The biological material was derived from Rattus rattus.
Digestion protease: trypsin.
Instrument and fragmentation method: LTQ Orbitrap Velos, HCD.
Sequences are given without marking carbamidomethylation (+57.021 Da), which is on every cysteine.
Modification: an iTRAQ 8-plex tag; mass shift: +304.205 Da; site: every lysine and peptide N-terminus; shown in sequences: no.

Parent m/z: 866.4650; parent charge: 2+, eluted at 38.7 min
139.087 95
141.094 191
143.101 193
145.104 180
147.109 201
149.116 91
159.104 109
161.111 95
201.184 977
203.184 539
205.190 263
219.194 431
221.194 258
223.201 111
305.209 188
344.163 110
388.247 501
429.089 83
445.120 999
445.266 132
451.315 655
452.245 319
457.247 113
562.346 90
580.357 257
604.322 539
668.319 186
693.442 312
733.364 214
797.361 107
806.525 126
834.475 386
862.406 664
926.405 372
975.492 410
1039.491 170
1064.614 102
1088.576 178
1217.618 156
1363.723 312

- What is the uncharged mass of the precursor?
  1730.915 Da [(m/z − 1.00728) × 2].

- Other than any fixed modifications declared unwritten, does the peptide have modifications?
  Yes. To be listed: oxidation on M1.

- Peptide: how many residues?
  Residues: 9.

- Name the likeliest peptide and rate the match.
  M[Oxidation]TDEEILEK (prob. 0.99)

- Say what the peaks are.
  m/z 305.209: intact tag
m/z 451.315: y1
m/z 452.245: b1
m/z 562.346: y2-H2O
m/z 580.357: y2
m/z 604.322: b3-CH4SO
m/z 668.319: b3
m/z 693.442: y3
m/z 733.364: b4-CH4SO
m/z 797.361: b4
m/z 806.525: y4
m/z 834.475: parent-CH4SO++
m/z 862.406: b5-CH4SO
m/z 926.405: b5
m/z 975.492: b6-CH4SO
m/z 1039.491: b6
m/z 1064.614: y6
m/z 1088.576: b7-CH4SO
m/z 1217.618: b8-CH4SO

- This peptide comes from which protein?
  Serine/threonine-protein kinase PAK 3 (Pak3, Q62829, Rattus norvegicus), residues 246 to 254.